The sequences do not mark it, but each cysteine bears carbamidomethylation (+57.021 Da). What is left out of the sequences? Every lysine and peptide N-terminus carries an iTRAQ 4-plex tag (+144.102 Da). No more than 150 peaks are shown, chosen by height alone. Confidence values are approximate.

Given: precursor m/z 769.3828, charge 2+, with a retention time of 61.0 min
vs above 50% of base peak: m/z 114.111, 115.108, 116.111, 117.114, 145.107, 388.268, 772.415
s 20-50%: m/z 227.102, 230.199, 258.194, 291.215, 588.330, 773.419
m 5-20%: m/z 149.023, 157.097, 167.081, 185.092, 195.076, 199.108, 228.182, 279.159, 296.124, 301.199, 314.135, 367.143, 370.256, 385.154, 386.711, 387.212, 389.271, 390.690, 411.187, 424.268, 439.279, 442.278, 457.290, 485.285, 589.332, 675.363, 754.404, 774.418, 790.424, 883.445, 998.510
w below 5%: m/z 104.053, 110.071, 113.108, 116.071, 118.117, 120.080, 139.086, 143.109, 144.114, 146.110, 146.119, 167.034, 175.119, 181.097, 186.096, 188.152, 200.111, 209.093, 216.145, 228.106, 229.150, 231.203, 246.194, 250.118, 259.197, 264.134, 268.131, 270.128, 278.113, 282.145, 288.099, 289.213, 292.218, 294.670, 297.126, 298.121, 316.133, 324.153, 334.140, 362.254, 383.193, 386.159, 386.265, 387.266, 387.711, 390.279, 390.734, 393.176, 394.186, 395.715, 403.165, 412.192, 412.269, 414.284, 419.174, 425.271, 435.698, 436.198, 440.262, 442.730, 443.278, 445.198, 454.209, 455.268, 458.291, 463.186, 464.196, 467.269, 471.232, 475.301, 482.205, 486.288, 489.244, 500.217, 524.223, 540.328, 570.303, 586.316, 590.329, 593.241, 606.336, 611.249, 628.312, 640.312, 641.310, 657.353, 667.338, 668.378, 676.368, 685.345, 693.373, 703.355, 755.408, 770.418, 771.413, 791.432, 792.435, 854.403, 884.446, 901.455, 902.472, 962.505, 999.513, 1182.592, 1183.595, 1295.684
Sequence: LPSPEPSMS(ph)PK (tentative, 50%); else LPSPEPS(ph)MSPK (tentative, 50%)
Organism: Homo sapiens | Measured neutral mass: 1536.751 Da
Fragment matches for the first candidate: 291.22 [y1] | 388.27 [y2] | 435.70 [y6++] | 500.22 [y7++] | 258.19 [b1] | 442.28 [b3] | 668.38 [b5] | 370.26 [y2-H2O] | 457.29 [y3-H3PO4] | 588.33 [y4-H3PO4] | 675.36 [y5-H3PO4] | 772.42 [y6-H3PO4] | 386.71 [y6-H3PO4++] | 901.46 [y7-H3PO4] | 998.51 [y8-H3PO4] | 1182.59 [y10-H3PO4] | 424.27 [b3-H2O] | 230.20 [a1] | 414.28 [a3] | 157.10 [internal PS-CO] | 167.08 [internal PS-H2O] | 185.09 [internal PS] | 199.11 [internal PE-CO] | 209.09 [internal PE-H2O] | 227.10 [internal PE] | 264.13 [internal PSP-H2O] | 282.15 [internal PSP] | 296.12 [internal SPE-H2O] | 298.12 [internal PSM-H2O] | 314.14 [internal SPE] | 316.13 [internal PSM] | 324.15 [internal PEP] | 411.19 [internal PSPE] | 104.05 [immonium M] | 145.11 [whole tag] | 114.11 [reporter ion] | 115.11 [reporter ion] | 116.11 [reporter ion] | 117.11 [reporter ion] | 118.12 [reporter ion M+1] | 146.11 [whole tag M+1] | 186.10 [internal PS M+1] | 200.11 [internal PE-CO M+1] | 228.11 [internal PE M+1] | 231.20 [a1 M+1] | 259.20 [b1 M+1] | 292.22 [y1 M+1] | 297.13 [internal SPE-H2O M+1] | 387.21 [y6-H3PO4++ M+1] | 387.71 [y6-H3PO4++ M+2] | 389.27 [y2 M+1] | 390.28 [y2 M+2] | 412.19 [internal PSPE M+1] | 425.27 [b3-H2O M+1] | 436.20 [y6++ M+1] | 443.28 [b3 M+1] | 458.29 [y3-H3PO4 M+1] | 589.33 [y4-H3PO4 M+1] | 590.33 [y4-H3PO4 M+2] | 676.37 [y5-H3PO4 M+1] | 773.42 [y6-H3PO4 M+1] | 774.42 [y6-H3PO4 M+2] | 902.47 [y7-H3PO4 M+1] | 999.51 [y8-H3PO4 M+1] | 1183.60 [y10-H3PO4 M+1]

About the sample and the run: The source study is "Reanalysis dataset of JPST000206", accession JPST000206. Organism: Homo sapiens. The sample: strain: HCT116; material: cells; extract: IMAC phosphopeptide enrichment; itraq mix: metastatic clone (116, 117) and non-metastatic parent clone (114, 115). Digestion of the proteins employed trypsin. Run on LTQ Orbitrap Velos.